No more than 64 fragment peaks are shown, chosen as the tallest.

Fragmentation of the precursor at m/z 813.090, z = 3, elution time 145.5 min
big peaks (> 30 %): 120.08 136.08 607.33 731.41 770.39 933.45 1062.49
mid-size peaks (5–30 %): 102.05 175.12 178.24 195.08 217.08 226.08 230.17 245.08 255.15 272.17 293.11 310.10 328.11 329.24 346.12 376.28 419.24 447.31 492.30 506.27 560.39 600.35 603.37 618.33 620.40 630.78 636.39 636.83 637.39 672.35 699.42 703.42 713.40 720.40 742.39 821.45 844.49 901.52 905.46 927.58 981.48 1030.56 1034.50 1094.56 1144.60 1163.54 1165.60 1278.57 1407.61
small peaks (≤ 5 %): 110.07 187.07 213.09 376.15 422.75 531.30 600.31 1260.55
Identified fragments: {"y1": 175.12, "y2": 272.17, "y3": 419.24, "y4": 506.27, "y6": 720.40, "y7": 821.45, "y8": 981.48, "y9": 1094.56, "y10": 1165.60, "b3": 531.30, "b4": 618.33, "b5": 731.41, "b6": 844.49, "b7": 901.52, "b8": 1030.56, "b9": 1144.60, "y2-NH3": 255.15, "b4-H2O": 600.31, "b5-H2O": 713.40, "a5": 703.42, "imm. E": 102.05, "imm. F": 120.08, "whole tag": 230.17}
Candidate peptides:
- [TMT6plex]-EATSLLGENQALC[Carbamidomethyl]TITSFPR (confidence 99%)
Formula: C102[13C]4H174N27[15N]O35S
Theoretical neutral mass: 2436.2522 Da
Matched intensity: 35%
Source protein: Glutamate--cysteine ligase (GCLC, A0ABI7Z9E1)
Residues: 109-128
Taxon: Felis catus
Observed mass: 2436.248 Da
Stretches of unproven order: E1-T3, I15-T16

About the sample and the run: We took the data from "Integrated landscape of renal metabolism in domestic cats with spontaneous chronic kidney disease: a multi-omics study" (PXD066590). This sample is of Felis catus origin. Sample details: material: kidney cortex. Peptides were produced with trypsin as the protease. MS/MS acquired on Orbitrap Fusion Lumos.